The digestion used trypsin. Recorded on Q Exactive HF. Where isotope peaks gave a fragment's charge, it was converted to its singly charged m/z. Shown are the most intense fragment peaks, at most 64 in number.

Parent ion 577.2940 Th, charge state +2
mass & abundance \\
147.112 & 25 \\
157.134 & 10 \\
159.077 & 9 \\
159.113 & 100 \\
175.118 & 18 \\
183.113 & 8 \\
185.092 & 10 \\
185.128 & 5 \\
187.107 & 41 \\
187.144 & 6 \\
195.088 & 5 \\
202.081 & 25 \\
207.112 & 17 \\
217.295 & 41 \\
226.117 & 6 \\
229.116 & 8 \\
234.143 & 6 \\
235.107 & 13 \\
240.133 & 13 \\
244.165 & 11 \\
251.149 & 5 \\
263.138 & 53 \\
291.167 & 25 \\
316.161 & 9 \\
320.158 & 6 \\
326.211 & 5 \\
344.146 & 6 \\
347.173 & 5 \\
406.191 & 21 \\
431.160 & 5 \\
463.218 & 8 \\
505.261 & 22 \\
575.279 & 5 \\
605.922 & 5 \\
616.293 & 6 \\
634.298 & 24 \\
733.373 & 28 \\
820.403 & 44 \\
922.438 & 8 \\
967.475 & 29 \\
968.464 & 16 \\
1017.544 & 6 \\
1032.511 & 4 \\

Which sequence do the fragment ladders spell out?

For precursor m/z 577.2940 and charge 2+: neutral mass 1152.573 Da.

Reading the y ions from the C-terminus, with water plus a proton (19.018) as the start:
y1 147.112: +128.094 = K
y2 234.143: +87.031 = S
y3 291.167: +57.024 = G
y4 406.191: +115.024 = D
y5 505.261: +99.070 = V
y6 634.298: +129.037 = E
y7 733.373: +99.075 = V
y8 820.403: +87.030 = S
y9 967.475: +147.072 = F
Step from the final y ion to the whole peptide (MH+): 186.11 = perhaps S + V (order unknown)

Result: {186.11}FSVEVDGSK, incomplete where a mass is shown.

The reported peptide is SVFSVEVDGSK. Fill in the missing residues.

SV accounts for the 186.11 gap (calc. 186.100).
Peptide mass: 1152.566 Da (calculated).

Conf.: good
Marked peaks: 147.112 -> y_1, 159.113 -> a_2, 187.107 -> b_2, 207.112 -> int. FS-CO, 229.116 -> int. VE, 234.143 -> y_2, 235.107 -> int. FS, 291.167 -> y_3, 316.161 -> b_3-H2O, 344.146 -> int. EVD, 406.191 -> y_4, 463.218 -> int. FSVE, 505.261 -> y_5, 616.293 -> y_6-H2O, 634.298 -> y_6, 733.373 -> y_7, 820.403 -> y_8, 967.475 -> y_9